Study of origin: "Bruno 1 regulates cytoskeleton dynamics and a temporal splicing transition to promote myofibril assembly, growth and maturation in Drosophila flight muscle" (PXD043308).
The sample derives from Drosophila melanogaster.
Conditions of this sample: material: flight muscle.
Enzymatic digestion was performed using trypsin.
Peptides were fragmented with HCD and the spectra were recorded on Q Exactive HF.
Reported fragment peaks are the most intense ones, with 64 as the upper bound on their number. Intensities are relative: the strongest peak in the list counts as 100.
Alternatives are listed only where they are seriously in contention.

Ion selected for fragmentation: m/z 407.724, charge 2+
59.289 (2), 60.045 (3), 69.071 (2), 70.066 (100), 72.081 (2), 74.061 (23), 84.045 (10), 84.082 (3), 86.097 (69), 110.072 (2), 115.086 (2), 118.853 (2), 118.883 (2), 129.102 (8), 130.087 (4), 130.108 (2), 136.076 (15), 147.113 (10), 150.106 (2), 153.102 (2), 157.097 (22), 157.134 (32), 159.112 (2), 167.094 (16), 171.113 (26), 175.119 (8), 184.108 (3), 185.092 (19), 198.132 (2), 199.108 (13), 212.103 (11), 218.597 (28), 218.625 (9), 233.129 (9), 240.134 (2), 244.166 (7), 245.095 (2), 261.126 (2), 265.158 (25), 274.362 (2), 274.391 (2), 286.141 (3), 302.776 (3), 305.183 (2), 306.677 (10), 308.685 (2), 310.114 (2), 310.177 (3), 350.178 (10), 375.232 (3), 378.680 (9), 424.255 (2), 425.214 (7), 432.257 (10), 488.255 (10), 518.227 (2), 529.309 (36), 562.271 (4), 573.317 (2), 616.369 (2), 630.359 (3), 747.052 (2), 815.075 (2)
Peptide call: SPTPGSLR - 0.95
Mods: none | Chemical formula: C34H59N11O12 | Matched intensity: 59% | Bond coverage: 5 of 7 | Species: Drosophila melanogaster | Observed mass: 813.433 Da | Residues whose order the peaks leave open: S1-P2, S6-L7
Fragment assignments:
- 70.066: Imm-P
- 86.097: Imm-L/I
- 529.309: y5
- 171.113: internal-PT-28
- 265.158: y5(2+)
- 74.061: Imm-T
- 157.097: a2
- 185.092: b2
- 199.108: internal-PT
- 432.257: y4
- 306.677: y6-18(2+)
- 175.119: y1
- 60.045: a1
- 630.359: y6
- 286.141: b3
- 375.232: y3